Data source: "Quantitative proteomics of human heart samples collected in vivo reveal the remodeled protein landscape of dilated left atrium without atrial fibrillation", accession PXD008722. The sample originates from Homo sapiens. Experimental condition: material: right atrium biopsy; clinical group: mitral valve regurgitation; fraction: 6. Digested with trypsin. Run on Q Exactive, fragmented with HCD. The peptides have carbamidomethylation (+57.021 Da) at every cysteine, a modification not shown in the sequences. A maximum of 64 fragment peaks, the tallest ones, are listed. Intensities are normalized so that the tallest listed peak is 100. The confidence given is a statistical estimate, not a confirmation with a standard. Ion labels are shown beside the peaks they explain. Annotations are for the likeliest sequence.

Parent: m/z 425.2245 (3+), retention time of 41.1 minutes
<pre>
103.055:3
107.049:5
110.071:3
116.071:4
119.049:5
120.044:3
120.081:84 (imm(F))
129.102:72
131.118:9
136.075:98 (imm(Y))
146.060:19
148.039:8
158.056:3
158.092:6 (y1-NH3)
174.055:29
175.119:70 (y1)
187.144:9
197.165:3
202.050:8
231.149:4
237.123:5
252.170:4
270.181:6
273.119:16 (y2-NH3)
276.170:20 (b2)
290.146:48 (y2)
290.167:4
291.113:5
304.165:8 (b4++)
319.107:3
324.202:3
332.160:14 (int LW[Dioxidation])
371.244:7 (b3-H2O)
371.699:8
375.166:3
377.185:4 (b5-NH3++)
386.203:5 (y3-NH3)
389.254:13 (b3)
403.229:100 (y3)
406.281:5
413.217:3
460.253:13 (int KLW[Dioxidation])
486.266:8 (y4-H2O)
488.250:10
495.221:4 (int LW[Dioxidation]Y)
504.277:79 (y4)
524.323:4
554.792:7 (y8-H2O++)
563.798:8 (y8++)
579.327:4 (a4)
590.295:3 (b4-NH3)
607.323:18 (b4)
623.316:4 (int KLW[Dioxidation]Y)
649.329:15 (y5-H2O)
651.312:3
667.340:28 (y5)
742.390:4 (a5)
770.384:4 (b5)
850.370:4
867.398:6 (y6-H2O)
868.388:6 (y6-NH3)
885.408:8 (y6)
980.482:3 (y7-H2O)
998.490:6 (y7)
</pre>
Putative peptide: FKLW[Dioxidation]YTLDR
Estimated probability: 0.90
Modified residues: dioxidation on W4
Monoisotopic mass: 1272.6503 Da
Precursor error: +1.1 ppm
Matched intensity: 74%
Backbone bonds with an ion: 8 of 8
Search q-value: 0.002
Protein: NADH-cytochrome b5 reductase 3 (CYB5R3, P00387)
Measured neutral mass: 1272.652 Da